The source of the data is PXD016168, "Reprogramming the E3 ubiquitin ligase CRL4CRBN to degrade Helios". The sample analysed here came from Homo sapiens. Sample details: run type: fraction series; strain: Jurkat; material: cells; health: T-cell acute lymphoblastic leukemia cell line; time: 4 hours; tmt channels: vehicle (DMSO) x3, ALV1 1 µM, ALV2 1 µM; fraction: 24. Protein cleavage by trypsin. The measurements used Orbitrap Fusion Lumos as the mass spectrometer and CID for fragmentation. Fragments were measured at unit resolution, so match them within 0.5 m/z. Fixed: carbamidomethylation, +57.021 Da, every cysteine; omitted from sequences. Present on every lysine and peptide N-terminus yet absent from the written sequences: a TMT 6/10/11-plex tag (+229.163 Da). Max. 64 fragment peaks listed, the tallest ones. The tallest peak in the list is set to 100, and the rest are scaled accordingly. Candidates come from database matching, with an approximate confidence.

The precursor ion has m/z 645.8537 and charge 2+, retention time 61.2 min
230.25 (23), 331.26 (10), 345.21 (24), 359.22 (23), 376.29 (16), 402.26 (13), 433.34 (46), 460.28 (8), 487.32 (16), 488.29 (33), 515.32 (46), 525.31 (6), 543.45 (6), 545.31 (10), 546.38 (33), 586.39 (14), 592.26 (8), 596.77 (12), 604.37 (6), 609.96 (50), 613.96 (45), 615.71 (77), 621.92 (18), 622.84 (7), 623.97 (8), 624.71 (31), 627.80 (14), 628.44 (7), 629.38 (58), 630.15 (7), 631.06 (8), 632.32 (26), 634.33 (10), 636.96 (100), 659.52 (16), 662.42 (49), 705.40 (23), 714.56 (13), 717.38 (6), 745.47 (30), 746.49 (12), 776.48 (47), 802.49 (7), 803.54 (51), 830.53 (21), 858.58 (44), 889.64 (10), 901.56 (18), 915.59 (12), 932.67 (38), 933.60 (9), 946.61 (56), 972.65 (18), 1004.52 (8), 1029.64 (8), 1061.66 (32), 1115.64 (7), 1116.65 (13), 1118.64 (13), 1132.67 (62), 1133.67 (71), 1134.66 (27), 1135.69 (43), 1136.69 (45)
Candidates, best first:
* N[Deamidated]GIFPAAAGSR	very high
Modifications: deamidation on N1
Formula: C54[13C]4H92N15[15N]O17
Calculated mass: 1289.6931 Da
Explained intensity: 32%
Bond coverage: 9 of 10
Taxon: Homo sapiens
Order taken from the database: P5-A6
Annotation: 345.21 = b1, 402.26 = b2, 487.32 = a3, 515.32 = b3, 629.38 = y7, 634.33 = a4, 636.96 = precursor-H2O 2+, 662.42 = b4, 776.48 = y8, 802.49 = a6, 830.53 = b6, 889.64 = y9, 901.56 = b7, 946.61 = y10, 972.65 = b8, 1029.64 = b9, 1116.65 = b10